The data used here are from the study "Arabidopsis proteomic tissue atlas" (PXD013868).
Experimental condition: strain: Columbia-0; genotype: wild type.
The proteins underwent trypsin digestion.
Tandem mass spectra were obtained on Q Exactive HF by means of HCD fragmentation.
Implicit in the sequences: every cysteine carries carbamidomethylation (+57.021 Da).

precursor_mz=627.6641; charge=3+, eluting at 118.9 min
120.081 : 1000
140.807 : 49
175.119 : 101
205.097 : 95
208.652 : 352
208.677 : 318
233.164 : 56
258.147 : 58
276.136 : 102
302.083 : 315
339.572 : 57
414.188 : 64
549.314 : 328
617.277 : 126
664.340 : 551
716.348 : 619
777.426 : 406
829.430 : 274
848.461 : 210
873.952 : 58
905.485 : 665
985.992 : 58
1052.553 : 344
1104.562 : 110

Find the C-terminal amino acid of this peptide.
R (arginine).

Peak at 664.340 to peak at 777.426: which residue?
That is a gap of 113.086, so it matches leucine or isoleucine (L/I) (residue mass 113.084).

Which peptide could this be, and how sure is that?
#1 KETEEVIFGALDNLFR, 0.99

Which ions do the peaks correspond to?
120.08 imm(F), 175.12 y1, 205.10 internal FG, 258.15 b2, 276.14 internal FGA, 549.31 y4, 617.28 b5, 664.34 y5, 716.35 b6, 777.43 y6, 829.43 b7, 848.46 y7, 905.49 y8, 1052.55 y9, 1104.56 b10

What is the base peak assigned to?
m/z 120.081 is labelled imm(F), which refers to the immonium ion of phenylalanine.

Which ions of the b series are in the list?
b2, b5, b6, b7 and b10.

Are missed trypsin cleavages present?
1 missed: after K1.